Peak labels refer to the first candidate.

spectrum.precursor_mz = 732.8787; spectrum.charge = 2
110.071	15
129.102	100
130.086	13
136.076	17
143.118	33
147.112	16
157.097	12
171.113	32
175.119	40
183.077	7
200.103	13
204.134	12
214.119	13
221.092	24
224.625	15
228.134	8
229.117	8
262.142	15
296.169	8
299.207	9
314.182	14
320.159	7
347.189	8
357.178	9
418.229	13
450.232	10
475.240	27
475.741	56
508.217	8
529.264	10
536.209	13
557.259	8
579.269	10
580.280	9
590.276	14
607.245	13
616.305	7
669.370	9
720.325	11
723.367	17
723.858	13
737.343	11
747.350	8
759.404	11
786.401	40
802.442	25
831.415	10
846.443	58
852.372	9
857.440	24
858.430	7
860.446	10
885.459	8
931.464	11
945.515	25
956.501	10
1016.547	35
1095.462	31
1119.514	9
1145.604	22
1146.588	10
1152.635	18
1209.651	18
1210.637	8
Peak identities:
y1 +R	175.119
y7	759.404
y8 +S	846.443
y9 +V	945.515
y10 +A	1016.547
y11 +E	1145.604
b2 +YG	221.092
b3 +V	320.159
internal-GVEA	357.178
imm(Y)	136.076
ID: YGVEAVSNAEAAKR
Conf.: secure, 99%
Molecular formula: C62H101N19O22; Calculated monoisotopic mass: 1463.7369 Da; Cleavages seen: 7 of 13; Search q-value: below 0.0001; Observed mass: 1463.743 Da
Likely interfering peptide: AVAQGGEDFGDAAEK (2+, m/z 732.84): y1 147.112, b2 171.113, y4 418.229, y6 590.276, y7 737.343, y8 852.372, y11 1095.462

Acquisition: The sample derives from Streptomyces peucetius subsp. caesius. Digestion enzyme: trypsin. Mass spectrometer: Q Exactive HF. Fragmentation method: HCD.